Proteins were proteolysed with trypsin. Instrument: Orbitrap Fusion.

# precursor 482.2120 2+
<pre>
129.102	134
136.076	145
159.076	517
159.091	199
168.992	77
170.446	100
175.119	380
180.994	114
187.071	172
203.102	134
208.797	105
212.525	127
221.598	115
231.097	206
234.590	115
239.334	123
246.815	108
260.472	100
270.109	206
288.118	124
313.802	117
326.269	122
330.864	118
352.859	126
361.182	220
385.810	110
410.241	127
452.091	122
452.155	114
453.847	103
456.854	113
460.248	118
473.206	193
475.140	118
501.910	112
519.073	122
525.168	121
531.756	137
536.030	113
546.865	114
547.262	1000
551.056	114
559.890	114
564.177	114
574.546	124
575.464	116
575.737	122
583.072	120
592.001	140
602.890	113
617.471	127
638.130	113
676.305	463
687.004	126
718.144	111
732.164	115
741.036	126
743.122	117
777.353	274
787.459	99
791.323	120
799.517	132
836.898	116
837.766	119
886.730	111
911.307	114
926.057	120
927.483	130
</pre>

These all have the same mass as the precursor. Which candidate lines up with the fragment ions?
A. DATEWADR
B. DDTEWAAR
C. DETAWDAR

DATEWADR, listed as A.

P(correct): 0.99
Fragment ions: y4 at 547.262 | a2 at 159.076 | y5 at 676.305 | y1 at 175.119 | y6 at 777.353 | y3 at 361.182 | b3-H2O at 270.109 | imm(W) at 159.091 | prec-H2O 2+ at 473.206 | b2 at 187.071 | b3 at 288.118